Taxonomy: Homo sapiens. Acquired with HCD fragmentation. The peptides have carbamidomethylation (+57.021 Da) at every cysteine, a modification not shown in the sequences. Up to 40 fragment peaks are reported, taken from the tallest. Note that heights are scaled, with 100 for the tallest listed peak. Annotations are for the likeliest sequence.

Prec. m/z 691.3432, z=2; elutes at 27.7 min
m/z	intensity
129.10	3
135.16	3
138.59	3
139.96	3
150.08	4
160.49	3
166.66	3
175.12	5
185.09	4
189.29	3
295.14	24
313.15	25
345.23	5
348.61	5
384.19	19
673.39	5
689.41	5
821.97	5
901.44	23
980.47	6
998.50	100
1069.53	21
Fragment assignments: y1 = 175.12, y3 = 345.23, y8 = 901.44, y9 = 998.50, y10 = 1069.53, b2 = 185.09, b3 = 313.15, b4 = 384.19, b3-H2O = 295.14
Proposed sequence: PSQAPPNSEEGLR
Probability: 0.99
Molecular formula: C57H92N18O22
Calculated monoisotopic mass: 1380.6634 Da
Protein match: Arf-GAP with SH3 domain, ANK repeat and PH domain-containing protein 3 (ASAP3, Q8TDY4)
Protein positions: 811-823
Precursor neutral mass: 1380.672 Da
Stretches of unproven order: P1-S2, P6-E10, G11-L12